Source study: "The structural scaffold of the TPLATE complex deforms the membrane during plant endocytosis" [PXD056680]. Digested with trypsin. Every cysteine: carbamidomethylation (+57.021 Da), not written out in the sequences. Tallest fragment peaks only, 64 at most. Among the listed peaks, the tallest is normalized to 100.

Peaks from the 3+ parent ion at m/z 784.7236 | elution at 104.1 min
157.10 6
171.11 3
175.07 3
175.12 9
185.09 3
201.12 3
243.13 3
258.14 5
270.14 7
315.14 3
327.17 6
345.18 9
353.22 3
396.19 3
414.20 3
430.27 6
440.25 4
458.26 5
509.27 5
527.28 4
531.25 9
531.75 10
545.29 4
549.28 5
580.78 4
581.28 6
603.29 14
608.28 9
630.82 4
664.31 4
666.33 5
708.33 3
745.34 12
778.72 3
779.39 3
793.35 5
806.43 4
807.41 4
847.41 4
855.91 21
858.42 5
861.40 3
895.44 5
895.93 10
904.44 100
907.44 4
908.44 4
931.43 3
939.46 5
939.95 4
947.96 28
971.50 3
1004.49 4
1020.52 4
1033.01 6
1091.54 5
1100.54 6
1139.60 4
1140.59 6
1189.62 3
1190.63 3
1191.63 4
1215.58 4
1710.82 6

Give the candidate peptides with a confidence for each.
#1 SSLGLSPPGNNLDELLHGNFDR	99%

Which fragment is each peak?
int(SP-CO) 157.10, int(LG) 171.11, b2 175.07, y1 175.12, int(SP) 185.09, int(SL) 201.12, int(EL) 243.13, int(SLG) 258.14, b3-H2O 270.14, b4-H2O 327.17, b4 345.18, a5 430.27, b5-H2O 440.25, b5 458.26, b6-H2O 527.28, b6 545.29, y5 608.28, y6 745.34, prec-H2O^3 778.72, y15-NH3^2 847.41, y15^2 855.91, y7 858.42, y16-H2O^2 895.44, y16-NH3^2 895.93, y16^2 904.44, y17^2 947.96, y8 971.50, y18^2 1004.49, y19^2 1033.01, y9 1100.54, y10 1215.58, y15 1710.82